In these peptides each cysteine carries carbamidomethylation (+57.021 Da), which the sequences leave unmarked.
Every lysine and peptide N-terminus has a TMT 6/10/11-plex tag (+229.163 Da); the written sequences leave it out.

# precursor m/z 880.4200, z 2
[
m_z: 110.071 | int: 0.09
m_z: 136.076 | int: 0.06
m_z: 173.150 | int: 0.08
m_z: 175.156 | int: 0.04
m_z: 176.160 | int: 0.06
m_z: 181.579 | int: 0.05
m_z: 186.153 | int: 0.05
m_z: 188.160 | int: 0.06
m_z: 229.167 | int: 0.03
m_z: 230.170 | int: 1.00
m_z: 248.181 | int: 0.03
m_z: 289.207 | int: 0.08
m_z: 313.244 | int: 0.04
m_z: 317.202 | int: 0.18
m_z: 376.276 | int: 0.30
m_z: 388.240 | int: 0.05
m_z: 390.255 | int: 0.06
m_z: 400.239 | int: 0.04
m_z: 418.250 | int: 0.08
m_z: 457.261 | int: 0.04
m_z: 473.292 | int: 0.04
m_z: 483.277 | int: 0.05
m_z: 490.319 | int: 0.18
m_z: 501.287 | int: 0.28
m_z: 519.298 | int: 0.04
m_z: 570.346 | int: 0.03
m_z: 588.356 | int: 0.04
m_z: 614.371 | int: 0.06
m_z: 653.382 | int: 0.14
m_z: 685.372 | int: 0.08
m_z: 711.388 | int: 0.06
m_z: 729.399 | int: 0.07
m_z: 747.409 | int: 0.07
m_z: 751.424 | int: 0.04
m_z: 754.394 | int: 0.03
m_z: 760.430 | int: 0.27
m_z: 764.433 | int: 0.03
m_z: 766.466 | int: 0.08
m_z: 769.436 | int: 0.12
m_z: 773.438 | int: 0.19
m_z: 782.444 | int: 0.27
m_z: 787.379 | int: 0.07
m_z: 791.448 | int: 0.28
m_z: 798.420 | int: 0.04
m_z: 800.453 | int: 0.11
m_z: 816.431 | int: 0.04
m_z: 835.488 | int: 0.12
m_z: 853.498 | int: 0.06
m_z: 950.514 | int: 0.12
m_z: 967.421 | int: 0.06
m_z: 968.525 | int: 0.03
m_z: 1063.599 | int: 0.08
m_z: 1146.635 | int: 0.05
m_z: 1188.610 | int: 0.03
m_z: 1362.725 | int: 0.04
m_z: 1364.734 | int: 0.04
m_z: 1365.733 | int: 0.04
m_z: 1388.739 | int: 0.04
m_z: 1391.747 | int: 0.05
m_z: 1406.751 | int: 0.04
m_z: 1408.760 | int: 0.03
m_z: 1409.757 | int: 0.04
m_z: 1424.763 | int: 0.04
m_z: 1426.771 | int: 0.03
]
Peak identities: 136.076 = Y immonium, 230.170 = tag ion, 289.207 = a1, 317.202 = b1, 376.276 = y1, 390.255 = a2, 400.239 = b2-H2O, 418.250 = b2, 473.292 = y2-NH3, 490.319 = y2, 501.287 = b3-H3PO4, 614.371 = b4-H3PO4, 653.382 = y3, 729.399 = b5-H3PO4, 766.466 = y4, 835.488 = y5-H3PO4, 950.514 = y6-H3PO4, 1063.599 = y7-H3PO4
Ranking: {"STT[+79.9663]LDS[+79.9663]LYNK": "probable, 95%", "ST[+79.9663]TLDS[+79.9663]LYNK": "unlikely, 5%"}
Elemental formula: C65[13C]8H122N14[15N]2O29P2; Calculated mass: 1758.8248 Da; Share of listed intensity explained: 49%; Source protein: RAVE complex protein Rav1 C-terminal domain-containing protein (PF3D7_0804500, A0A143ZZV5); Location: 352-361

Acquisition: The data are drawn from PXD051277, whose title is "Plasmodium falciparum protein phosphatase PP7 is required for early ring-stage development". The sample derives from Plasmodium falciparum 3D7. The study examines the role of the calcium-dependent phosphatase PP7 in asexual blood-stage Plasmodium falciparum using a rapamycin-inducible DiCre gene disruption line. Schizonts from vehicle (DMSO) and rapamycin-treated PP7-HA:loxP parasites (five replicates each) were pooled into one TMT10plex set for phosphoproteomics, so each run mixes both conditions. The sample: strain: 3D7 DiCre PP7-HA:loxP; material: schizonts (saponin-lysed parasite pellet); medium: RPMI 1640 with Albumax II in human erythrocytes; extract: SMOAC phosphopeptide enrichment, basic reversed-phase fractionation; tmt channels: vehicle (DMSO) vs rapamycin-induced PP7 disruption, 5 each; fraction: fraction 4. Digestion of the proteins employed trypsin. Note that the data were acquired on Orbitrap Eclipse with HCD fragmentation.